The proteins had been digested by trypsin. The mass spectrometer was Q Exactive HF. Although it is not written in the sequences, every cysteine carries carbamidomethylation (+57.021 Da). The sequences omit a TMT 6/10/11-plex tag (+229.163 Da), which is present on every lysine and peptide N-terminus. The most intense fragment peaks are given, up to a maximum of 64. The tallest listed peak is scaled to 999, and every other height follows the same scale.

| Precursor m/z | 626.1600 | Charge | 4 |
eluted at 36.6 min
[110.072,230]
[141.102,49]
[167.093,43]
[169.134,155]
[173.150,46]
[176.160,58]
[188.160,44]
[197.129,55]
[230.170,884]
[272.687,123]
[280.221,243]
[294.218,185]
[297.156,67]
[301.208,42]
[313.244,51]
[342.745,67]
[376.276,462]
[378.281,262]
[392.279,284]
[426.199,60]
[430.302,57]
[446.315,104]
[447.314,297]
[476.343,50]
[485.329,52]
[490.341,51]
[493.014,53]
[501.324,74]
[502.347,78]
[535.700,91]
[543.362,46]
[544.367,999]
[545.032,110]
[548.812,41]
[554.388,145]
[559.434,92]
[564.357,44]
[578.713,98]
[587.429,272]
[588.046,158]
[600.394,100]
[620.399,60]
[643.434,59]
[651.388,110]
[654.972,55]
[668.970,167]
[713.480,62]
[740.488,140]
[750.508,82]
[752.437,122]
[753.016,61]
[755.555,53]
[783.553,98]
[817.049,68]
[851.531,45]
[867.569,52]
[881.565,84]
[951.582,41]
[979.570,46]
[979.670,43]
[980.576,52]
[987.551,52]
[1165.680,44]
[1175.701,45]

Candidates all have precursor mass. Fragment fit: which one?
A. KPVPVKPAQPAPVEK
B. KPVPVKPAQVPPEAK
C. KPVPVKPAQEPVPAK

C (KPVPVKPAQEPVPAK). Match counts for b and y ions: 15 for A, 16 for B and 23 for C.

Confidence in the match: almost certain, 99%
Labelled peaks: 169.134 (int. PV-CO); 197.129 (int. PV); 230.170 (cleaved tag); 272.687 (y3(2+)); 294.218 (b1(2+)); 297.156 (int. PAQ); 342.745 (b2(2+)); 376.276 (y1); 392.279 (b3(2+)); 426.199 (int. PAQE); 446.315 (b6(3+)); 447.314 (y2); 490.341 (b5(2+)); 502.347 (b8(3+)); 544.367 (y3); 545.032 (b9(3+)); 554.388 (int. PVK); 559.434 (a1); 587.429 (b1); 588.046 (b10(3+)); 620.399 (b11(3+)); 643.434 (y4); 668.970 (b6(2+)); 740.488 (y5); 750.508 (int. PVPVK); 753.016 (b8(2+)); 755.555 (a3); 783.553 (b3); 817.049 (b9(2+)); 881.565 (b10(2+)); 979.570 (y7-H2O); 979.670 (b5); 980.576 (y7-H2O M+1); 1165.680 (y9)